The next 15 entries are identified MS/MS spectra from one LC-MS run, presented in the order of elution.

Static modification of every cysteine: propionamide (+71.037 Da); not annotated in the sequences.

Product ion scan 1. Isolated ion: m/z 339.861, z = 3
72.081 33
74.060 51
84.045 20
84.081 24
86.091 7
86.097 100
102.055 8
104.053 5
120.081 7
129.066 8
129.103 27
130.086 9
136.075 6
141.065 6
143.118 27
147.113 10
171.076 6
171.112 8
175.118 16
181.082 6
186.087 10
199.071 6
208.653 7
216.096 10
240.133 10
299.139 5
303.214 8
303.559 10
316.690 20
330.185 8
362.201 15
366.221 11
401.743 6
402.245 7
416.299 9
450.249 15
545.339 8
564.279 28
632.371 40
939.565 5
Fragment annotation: y(1) (175.118), y(2) (303.214), y(3) (416.299), y(3)++ (208.653), y(4) (545.339), y(5) (632.371), y(5)++ (316.690), y(6)++ (366.221), y(7)++ (401.743), b(2) (216.096), y(8)-NH3++ (450.249), b(2)-NH3 (199.071), a(1) (74.060), int. AV-CO (143.118), int. AV (171.112), int. NA (186.087), imm V (72.081), imm E-H2O (84.045), imm K-NH3 (84.081), imm L/I (86.097), imm E (102.055)
Peptide candidates:
1. TNAVSEIKR 99%
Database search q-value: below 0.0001
Order not fixed by the main ion series: T1-N2

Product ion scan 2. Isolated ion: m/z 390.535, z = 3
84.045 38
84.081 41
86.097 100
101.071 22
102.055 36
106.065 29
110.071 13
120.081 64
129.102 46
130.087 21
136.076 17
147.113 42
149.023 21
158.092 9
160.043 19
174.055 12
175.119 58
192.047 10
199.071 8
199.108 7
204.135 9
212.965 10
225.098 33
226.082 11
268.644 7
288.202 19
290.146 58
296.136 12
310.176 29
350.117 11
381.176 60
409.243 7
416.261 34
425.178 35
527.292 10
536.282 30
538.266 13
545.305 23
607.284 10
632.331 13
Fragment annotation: y(1) (175.119), y(2) (288.202), y(3) (416.261), y(4) (545.305), y(5) (632.331), b(2) (225.098), b(3) (296.136), b(4) (425.178), b(5) (538.266), y(1)-NH3 (158.092), y(4)-H2O (527.292), b(6)-H2O (607.284), imm E-H2O (84.045), imm L/I (86.097), imm Q (101.071), imm E (102.055), imm H (110.071)
Peptide candidates:
1. SHAELSEQIR 99%
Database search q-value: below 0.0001
Order not fixed by the main ion series: S1-H2

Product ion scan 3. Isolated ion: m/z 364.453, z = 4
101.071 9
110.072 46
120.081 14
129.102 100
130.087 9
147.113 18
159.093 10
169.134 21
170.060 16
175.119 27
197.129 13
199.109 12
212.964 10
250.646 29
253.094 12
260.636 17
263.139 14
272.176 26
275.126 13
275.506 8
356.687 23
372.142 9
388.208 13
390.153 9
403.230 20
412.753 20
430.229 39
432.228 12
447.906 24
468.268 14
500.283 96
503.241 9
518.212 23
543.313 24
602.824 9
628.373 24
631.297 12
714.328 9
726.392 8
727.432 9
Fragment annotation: y(1) (175.119), y(3) (403.230), y(4) (500.283), y(4)++ (250.646), y(5) (628.373), y(7)++ (412.753), y(7)+++ (275.506), y(10)++ (602.824), y(11)+++ (447.906), b(3) (388.208), b(4) (503.241), b(5) (631.297), y(8)-NH3++ (468.268), int. PV-CO (169.134), int. PV (197.129), int. HD (253.094), int. HH (275.126), int. HHD (390.153), int. HHDQ (518.212), imm Q (101.071), imm H (110.072)
Peptide candidates:
1. IHHDQPVKPLDR 99%
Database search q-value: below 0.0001
Order not fixed by the main ion series: P6-V7, L10-D11

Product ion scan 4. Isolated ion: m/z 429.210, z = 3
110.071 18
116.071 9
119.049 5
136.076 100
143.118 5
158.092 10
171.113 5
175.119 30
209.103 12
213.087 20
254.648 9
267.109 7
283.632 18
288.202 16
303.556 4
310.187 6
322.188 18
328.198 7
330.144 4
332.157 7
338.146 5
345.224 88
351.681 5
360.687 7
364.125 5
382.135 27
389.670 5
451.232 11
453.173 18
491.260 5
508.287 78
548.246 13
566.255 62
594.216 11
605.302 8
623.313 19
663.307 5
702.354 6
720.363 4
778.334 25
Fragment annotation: y(1) (175.119), y(2) (288.202), y(3) (345.224), y(4) (508.287), y(4)++ (254.648), y(5) (623.313), y(6) (720.363), y(6)++ (360.687), b(3) (322.188), b(4) (451.232), b(5) (566.255), b(5)++ (283.632), b(6) (663.307), b(6)++ (332.157), b(7) (778.334), b(7)++ (389.670), y(1)-NH3 (158.092), y(3)-NH3 (328.198), y(4)-NH3 (491.260), y(5)-H2O (605.302), y(6)-H2O (702.354), y(6)-H2O++ (351.681), b(5)-H2O (548.246), int. GL-CO (143.118), int. GL (171.113), int. AH (209.103), int. DP (213.087), int. HE (267.109), int. AHE (338.146), int. HED-H2O (364.125), int. HED (382.135), int. AHED (453.173), imm H (110.071), imm Y (136.076)
Peptide candidates:
1. LAHEDPDYGLR 99%
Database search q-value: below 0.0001
Order not fixed by the main ion series: L1-H3

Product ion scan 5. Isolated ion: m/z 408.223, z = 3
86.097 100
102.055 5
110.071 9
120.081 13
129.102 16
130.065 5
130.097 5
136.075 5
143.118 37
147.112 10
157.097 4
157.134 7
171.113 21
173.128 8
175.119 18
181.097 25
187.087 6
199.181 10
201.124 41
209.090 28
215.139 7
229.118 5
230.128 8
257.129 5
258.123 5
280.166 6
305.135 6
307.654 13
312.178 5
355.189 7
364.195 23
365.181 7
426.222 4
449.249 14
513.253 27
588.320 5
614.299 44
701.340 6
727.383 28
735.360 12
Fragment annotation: y(1) (175.119), y(2) (312.178), y(3) (426.222), y(4) (513.253), y(4)++ (257.129), y(5) (614.299), y(5)++ (307.654), y(6) (727.383), y(6)++ (364.195), y(8)++ (449.249), y(6)-H2O++ (355.189), b(2)-H2O (209.090), b(4)-H2O (365.181), a(1) (102.055), int. VG-CO (129.102), int. GI-CO (143.118), int. VG (157.097), int. GI (171.113), int. LT (215.139), imm L/I (86.097), imm H (110.071)
Peptide candidates:
1. EPVGILTSNHR 99%
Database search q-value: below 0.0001
Order not fixed by the main ion series: E1-V3, G4-I5

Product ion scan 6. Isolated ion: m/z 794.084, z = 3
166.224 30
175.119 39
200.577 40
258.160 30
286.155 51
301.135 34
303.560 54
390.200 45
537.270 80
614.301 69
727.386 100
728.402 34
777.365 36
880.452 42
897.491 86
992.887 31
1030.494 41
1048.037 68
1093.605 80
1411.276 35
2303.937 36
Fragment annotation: y(1) (175.119), y(5) (614.301), y(6) (727.386), y(8) (897.491), y(10) (1093.605), b(2) (286.155), b(9) (1030.494), a(2) (258.160)
Peptide candidates:
1. VWNSSLQTNKEPVGILTSNHR 90%
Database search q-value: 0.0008
Order not fixed by the main ion series: V1-W2, N3-N9, K10-E11, P12-V13, G14-I15, T17-H20

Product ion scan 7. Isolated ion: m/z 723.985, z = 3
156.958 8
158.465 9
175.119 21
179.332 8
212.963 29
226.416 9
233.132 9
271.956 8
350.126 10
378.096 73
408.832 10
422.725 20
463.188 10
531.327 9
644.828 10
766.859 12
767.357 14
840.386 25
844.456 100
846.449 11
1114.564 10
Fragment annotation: y(1) (175.119), y(4) (531.327), y(7) (844.456), y(7)++ (422.725), y(10) (1114.564), y(11)++ (644.828), y(13)++ (766.859), y(14)++ (840.386), b(3) (378.096), y(13)++ 13C (767.357)
Peptide candidates:
1. DDM[Oxidation]IFEDCGNVPSELKDR 90%
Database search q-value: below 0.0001
Order not fixed by the main ion series: D1-M3, E6-D7, G9-V11, P12-E14, L15-D17

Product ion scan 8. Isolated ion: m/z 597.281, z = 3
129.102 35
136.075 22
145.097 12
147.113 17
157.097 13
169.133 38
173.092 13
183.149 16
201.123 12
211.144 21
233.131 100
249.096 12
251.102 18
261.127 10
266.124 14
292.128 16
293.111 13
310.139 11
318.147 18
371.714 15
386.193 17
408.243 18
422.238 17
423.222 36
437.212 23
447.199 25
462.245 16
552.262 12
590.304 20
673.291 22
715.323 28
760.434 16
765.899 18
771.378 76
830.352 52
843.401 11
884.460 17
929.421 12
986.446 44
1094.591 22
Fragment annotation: y(1) (147.113), y(3) (423.222), y(4) (552.262), y(5) (715.323), y(6) (830.352), y(7) (929.421), y(8) (986.446), b(2) (173.092), y(1)-H2O (129.102), b(8)-H2O (673.291), b(10)-H2O (843.401), a(2) (145.097), imm Y (136.075)
Peptide candidates:
1. ATGGPYGSLGVDYEFEK 99%
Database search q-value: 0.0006
Order not fixed by the main ion series: A1-T2, G3-L9, F15-E16

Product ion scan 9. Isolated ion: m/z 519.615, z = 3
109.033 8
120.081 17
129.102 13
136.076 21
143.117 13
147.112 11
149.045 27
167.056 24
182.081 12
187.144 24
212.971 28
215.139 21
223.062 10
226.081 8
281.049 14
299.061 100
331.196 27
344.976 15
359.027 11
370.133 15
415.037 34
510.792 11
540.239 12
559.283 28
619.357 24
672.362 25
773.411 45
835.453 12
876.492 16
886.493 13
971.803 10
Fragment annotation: y(1) (147.112), y(3) (331.196), y(5) (559.283), y(6) (672.362), y(7) (773.411), y(8) (886.493), y(1)-H2O (129.102), b(2)-H2O (226.081), b(4)-H2O (370.133), b(6)-H2O (540.239)
Peptide candidates:
1. ENSGIGILTLNNPSK 90%
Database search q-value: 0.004
Order not fixed by the main ion series: E1-I7, P13-S14

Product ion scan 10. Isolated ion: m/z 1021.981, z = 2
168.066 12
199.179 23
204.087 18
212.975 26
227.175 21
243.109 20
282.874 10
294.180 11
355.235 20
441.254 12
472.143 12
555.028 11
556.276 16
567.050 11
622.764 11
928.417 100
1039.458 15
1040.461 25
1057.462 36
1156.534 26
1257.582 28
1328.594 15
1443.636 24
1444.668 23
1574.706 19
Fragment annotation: y(2) (294.180), y(3) (441.254), y(4) (556.276), y(7) (928.417), y(8) (1057.462), y(9) (1156.534), y(10) (1257.582), y(11) (1328.594), y(12) (1443.636), y(13) (1574.706), b(2) (227.175), b(3) (355.235), y(8)-H2O (1039.458), a(2) (199.179), int. QN (243.109)
Peptide candidates:
1. LIQNMDATVEPCTDFFK 99%
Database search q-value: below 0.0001
Order not fixed by the main ion series: P11-T13, F16-K17

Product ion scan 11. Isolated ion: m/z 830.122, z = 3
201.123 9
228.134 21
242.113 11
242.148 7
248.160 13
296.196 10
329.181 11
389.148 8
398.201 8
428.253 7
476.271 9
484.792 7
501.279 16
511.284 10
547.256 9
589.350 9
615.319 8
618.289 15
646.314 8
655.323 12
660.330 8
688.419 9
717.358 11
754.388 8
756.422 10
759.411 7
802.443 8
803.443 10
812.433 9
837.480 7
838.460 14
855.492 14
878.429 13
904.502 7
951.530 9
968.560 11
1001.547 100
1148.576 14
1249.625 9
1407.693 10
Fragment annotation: y(2) (248.160), y(4) (476.271), y(5) (589.350), y(6) (688.419), y(7) (803.443), y(8) (904.502), y(9) (1001.547), y(9)++ (501.279), y(10) (1148.576), y(11) (1249.625), y(13) (1407.693), b(2) (228.134), b(3) (329.181), b(7) (756.422), b(8) (855.492), b(9) (968.560), b(4)-H2O (398.201), b(5)-H2O (511.284), b(8)-H2O (837.480), b(8)-NH3 (838.460), int. SI (201.123), int. IQ (242.148), int. PTDVLE (655.323)
Peptide candidates:
1. LNTSIQVVLLSATM[Oxidation]PTDVLEVTK 99%
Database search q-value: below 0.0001
Order not fixed by the main ion series: L1-N2, S4-V7, S11-A12, E20-V21, T22-K23

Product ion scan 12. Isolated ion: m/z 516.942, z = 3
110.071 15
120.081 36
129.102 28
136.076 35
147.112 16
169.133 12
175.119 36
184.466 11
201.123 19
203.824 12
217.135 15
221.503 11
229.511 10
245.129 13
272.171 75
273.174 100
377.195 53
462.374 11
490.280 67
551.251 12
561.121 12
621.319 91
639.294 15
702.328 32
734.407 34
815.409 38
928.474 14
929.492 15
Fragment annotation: y(1) (175.119), y(3) (377.195), y(4) (490.280), y(5) (621.319), y(6) (734.407), b(6) (702.328), b(7) (815.409), int. LM-CO (217.135), int. LM (245.129)
Peptide candidates:
1. SDLKEEILMLMAR 98%
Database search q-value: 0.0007
Order not fixed by the main ion series: S1-E6, M11-A12

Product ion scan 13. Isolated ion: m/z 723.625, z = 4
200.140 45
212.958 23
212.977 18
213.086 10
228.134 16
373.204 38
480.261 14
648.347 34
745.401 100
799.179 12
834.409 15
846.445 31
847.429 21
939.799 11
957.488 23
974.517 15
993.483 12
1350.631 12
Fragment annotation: y(3) (480.261), y(5) (648.347), y(6) (745.401), y(6)++ (373.204), y(7) (846.445), y(8) (974.517), b(2) (228.134), y(8)-NH3 (957.488), a(2) (200.140), int. DP (213.086)
Peptide candidates:
1. NLQQWYIEEFKDPLLQTPPAWFK 90%
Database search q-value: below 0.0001
Order not fixed by the main ion series: N1-L2, Q3-L15, P19-A20, W21-K23

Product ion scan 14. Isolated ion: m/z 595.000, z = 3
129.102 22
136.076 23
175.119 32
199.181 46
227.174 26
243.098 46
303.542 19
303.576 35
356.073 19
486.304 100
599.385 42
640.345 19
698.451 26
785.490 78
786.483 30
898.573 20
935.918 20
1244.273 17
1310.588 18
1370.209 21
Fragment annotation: y(1) (175.119), y(4) (486.304), y(5) (599.385), y(6) (698.451), y(7) (785.490), y(8) (898.573), b(2) (243.098), int. LL-CO (199.181), int. LL (227.174)
Peptide candidates:
1. [Acetyl]-AELSEEALLSVLPTIR 90%
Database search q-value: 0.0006
Order not fixed by the main ion series: A1-E2, L3-L8, P13-I15

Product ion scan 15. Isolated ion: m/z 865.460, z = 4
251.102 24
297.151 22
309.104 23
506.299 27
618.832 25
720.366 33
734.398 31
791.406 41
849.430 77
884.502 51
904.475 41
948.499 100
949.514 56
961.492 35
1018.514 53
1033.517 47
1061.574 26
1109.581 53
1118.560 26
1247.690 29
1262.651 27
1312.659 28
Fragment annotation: y(4) (506.299), y(6) (734.398), y(7) (849.430), y(8) (948.499), y(9) (1061.574), b(6) (720.366), b(7) (791.406), b(8) (904.475), b(9) (1033.517), b(17)++ (961.492), y(8)-CH4SO (884.502), b(20)-NH3++ (1109.581), int. SY (251.102)
Peptide candidates:
1. DRTYLAALETLDNGKPYIISYLVDLDM[Oxidation]VLK 90%
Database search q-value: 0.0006
Order not fixed by the main ion series: D1-A6, T10-Y17, I18-Y21, L25-D26, M27-K30

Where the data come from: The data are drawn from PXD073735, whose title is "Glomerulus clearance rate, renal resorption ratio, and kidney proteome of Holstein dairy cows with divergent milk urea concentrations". This sample is of Bos taurus origin. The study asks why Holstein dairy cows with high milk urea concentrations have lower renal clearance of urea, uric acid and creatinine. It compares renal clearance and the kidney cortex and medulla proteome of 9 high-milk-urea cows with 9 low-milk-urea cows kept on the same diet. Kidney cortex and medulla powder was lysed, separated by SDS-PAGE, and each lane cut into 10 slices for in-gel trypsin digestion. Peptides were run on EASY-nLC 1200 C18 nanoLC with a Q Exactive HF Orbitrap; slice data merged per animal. Recorded for this sample: strain: German Holstein; material: kidney cortex and medulla; medium: total mixed ration, 15% crude protein. Proteins were subjected to digestion with trypsin. Instrument of acquisition: Q Exactive HF.